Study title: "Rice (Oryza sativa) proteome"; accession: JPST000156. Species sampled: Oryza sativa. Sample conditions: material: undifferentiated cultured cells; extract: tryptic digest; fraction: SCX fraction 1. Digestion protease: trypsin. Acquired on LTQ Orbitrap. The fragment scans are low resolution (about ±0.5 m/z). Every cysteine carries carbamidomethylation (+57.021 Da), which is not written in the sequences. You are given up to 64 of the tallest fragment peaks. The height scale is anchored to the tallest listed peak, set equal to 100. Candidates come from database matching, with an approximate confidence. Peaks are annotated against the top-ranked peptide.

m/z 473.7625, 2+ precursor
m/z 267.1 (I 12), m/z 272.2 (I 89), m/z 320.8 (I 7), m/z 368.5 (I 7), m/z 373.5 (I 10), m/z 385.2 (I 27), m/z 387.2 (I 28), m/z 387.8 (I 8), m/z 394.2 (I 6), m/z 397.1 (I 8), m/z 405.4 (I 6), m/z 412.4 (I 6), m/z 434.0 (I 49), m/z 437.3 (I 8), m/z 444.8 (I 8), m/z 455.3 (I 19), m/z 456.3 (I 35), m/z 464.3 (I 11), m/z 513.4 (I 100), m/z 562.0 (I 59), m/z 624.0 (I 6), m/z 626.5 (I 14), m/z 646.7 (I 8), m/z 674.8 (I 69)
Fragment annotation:
| m/z | ion |
|---|---|
| 272.2 | y2 +PR |
| 385.2 | y3 +I |
| 456.3 | y4 +A |
| 513.4 | y5 +G |
| 626.5 | y6 +L |
| 387.2 | y7++ +F |
| 434.0 | b3 +[Acetyl]-MFL |
| 562.0 | b5 +GA |
Interpretation: [Acetyl]-MFLGAIPR
Conf.: 0.99
Mods: acetylation on the N-terminus
Elemental formula: C44H71N11O10S
Error: -0.2 ppm
Intensity explained: 67%
Backbone bonds with an ion: 6 of 7
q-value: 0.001
Protein's organism: Oryza sativa
Neutral mass: 945.510 Da
Order not fixed by the main ion series: P7-R8